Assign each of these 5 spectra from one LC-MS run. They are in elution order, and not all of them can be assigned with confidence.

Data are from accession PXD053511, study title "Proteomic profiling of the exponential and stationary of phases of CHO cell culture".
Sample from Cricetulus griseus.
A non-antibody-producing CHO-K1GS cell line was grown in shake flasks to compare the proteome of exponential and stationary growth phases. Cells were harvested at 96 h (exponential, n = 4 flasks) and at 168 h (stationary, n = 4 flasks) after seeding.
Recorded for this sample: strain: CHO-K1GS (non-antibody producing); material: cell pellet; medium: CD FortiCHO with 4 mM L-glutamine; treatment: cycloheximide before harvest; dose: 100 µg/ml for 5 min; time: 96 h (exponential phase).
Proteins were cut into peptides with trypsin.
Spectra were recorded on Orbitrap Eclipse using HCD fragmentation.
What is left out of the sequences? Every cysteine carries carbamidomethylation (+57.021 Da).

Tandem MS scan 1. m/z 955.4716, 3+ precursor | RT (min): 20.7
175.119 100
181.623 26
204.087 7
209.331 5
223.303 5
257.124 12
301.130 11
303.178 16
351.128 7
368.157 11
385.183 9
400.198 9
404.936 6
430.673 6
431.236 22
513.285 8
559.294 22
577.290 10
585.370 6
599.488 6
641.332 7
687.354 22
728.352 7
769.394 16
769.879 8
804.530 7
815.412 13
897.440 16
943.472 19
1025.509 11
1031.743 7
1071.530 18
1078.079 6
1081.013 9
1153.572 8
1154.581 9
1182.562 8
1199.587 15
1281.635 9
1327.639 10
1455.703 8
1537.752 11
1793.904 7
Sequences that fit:
  YHVLQQQQQQQQQQQQQQQQQR (high, 99%)
Identified fragments: y1 (175.119), int QQ (257.124), b2 (301.130), y2 (303.178), int QQQ (385.183), b3 (400.198), y3 (431.236), b4 (513.285), y4 (559.294), b9(2+) (577.290), y5 (687.354), y11(2+) (728.352), b6 (769.394), y6 (815.412), y7 (943.472), b8 (1025.509), y8 (1071.530), b17-NH3(2+) (1081.013), b9 (1153.572), b9 isotope (1154.581), y9-NH3 (1182.562), y9 (1199.587), b10 (1281.635), y10 (1327.639), y11 (1455.703), b12 (1537.752)

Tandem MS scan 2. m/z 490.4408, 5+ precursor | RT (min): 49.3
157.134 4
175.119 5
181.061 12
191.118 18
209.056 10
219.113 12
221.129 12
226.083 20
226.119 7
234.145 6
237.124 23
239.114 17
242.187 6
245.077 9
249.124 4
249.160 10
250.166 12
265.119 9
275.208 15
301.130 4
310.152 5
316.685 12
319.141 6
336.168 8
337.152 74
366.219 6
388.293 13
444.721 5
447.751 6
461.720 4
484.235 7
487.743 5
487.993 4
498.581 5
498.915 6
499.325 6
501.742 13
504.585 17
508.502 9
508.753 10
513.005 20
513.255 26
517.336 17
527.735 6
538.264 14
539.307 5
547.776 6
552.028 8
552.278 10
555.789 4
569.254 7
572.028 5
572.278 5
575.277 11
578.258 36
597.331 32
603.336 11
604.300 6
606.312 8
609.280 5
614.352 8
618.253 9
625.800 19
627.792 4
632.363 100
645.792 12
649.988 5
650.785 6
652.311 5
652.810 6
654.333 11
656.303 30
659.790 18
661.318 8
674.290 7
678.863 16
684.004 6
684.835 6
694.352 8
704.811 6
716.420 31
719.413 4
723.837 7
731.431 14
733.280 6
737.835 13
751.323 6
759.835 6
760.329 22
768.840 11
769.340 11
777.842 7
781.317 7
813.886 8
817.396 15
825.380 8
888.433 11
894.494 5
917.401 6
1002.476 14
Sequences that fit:
  ENGVTHAIDYHTTDYVDEIKK (high, 99%)
Identified fragments: b2-H2O (226.083), y4-H2O(2+) (250.166), y2 (275.208), int THA (310.152), y5(2+) (316.685), y6(2+) (366.219), y3 (388.293), y7(2+) (447.751), y4-H2O (499.325), y12(3+) (504.585), y4 (517.336), y9(2+) (555.789), y15(3+) (604.300), y10(2+) (606.312), y5-H2O (614.352), y5 (632.363), y16(3+) (649.988), y6 (731.431), b14-H2O(2+) (768.840), b14-NH3(2+) (769.340), b14(2+) (777.842), y13(2+) (813.886), y7 (894.494)

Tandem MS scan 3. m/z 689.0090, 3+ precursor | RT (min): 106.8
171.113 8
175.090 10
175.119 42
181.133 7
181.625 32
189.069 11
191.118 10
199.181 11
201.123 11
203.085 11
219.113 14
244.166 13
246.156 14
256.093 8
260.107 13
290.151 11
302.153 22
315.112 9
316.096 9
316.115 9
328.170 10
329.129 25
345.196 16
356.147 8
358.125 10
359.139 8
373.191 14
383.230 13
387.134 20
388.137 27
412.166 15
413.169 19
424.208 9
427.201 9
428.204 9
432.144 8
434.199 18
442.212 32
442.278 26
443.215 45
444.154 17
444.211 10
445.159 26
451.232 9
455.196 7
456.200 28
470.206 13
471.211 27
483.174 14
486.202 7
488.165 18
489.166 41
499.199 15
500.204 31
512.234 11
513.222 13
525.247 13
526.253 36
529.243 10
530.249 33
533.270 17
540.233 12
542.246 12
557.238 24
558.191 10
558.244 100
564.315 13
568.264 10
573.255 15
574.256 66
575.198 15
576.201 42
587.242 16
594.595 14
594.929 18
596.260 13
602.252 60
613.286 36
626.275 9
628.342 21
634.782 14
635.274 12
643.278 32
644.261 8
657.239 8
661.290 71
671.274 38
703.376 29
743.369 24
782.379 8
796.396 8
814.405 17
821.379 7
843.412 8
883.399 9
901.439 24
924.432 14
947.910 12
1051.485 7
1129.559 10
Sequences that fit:
  MVNPTVFFDISADGEPLGR (fairly high, 90%)
Identified fragments: y1 (175.119), b4 (442.212), y4 (442.278), b5-H2O (525.247), y6 (628.342), y7 (743.369), y8-H2O (796.396), y8 (814.405), y9 (901.439), b9 (1051.485), y11 (1129.559)

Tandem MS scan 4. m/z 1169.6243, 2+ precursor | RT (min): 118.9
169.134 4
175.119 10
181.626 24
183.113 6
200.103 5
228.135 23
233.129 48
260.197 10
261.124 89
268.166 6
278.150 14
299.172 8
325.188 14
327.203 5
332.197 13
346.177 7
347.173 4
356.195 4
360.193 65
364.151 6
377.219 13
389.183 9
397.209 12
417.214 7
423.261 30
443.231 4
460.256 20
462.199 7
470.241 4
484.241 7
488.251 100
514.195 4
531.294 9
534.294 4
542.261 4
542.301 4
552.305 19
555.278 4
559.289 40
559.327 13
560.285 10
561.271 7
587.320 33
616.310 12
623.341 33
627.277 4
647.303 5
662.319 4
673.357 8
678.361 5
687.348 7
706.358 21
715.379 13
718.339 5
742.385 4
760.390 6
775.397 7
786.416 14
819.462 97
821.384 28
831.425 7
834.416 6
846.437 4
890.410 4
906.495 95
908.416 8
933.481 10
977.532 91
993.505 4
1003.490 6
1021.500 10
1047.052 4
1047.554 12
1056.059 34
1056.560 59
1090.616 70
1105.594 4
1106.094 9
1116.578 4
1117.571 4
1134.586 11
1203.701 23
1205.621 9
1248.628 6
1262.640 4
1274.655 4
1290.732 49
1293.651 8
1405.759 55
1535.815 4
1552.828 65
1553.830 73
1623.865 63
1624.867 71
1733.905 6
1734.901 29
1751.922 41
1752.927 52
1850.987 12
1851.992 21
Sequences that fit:
  GAVPYVQAFDSLLASPVAEYLK (high, 99%)
Identified fragments: int QA (200.103), b3 (228.135), int PY-CO (233.129), y2 (260.197), int PY (261.124), int AVP (268.166), int VQA (299.172), b4 (325.188), int QAF (347.173), int VPY (360.193), int AEY (364.151), int PVAE (397.209), y3 (423.261), a5 (460.256), int QAFD (462.199), b5-H2O (470.241), b5 (488.251), y4-H2O (534.294), y4 (552.305), int PYVQA (559.289), a6 (559.327), b6 (587.320), y5 (623.341), int PVAEYL (673.357), int PYVQAF (706.358), b7 (715.379), b8 (786.416), y7 (819.462), y8 (906.495), b9 (933.481), y9 (977.532), y19-H2O(2+) (1047.052), y19-NH3(2+) (1047.554), y19(2+) (1056.059), y19(2+) isotope (1056.560), y10 (1090.616), y20(2+) (1105.594), y20(2+) isotope (1106.094), y11 (1203.701), b12 (1248.628), y12 (1290.732), y13 (1405.759), y14-NH3 (1535.815), y14 (1552.828), y14 isotope (1553.830), y15 (1623.865), y15 isotope (1624.867), y16-H2O (1733.905), y16-NH3 (1734.901), y16 (1751.922), y16 isotope (1752.927), y17 (1850.987), y17 isotope (1851.992)

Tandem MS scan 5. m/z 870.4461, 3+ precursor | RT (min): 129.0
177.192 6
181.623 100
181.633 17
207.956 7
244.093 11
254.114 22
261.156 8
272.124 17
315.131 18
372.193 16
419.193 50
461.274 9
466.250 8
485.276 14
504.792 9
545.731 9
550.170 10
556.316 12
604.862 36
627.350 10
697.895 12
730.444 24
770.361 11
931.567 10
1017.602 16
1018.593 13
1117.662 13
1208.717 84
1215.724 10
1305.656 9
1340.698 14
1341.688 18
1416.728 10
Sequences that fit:
  [Gln->pyro-Glu]-QFLLAAEAVDDIPFGITSNSGVFSK (low, 60%)
  anything else (low, 40%)
Identified fragments: b3 (372.193), b4 (485.276), b5 (556.316), b6 (627.350), y13 (1340.698)
Another precursor seems to contribute: DQAVENILLSPLVVVSSLGLVSLGGK [z=3] - b2 (244.093), y3 (261.156), b3 (315.131), y5 (461.274), y8 (730.444), y11 (1017.602)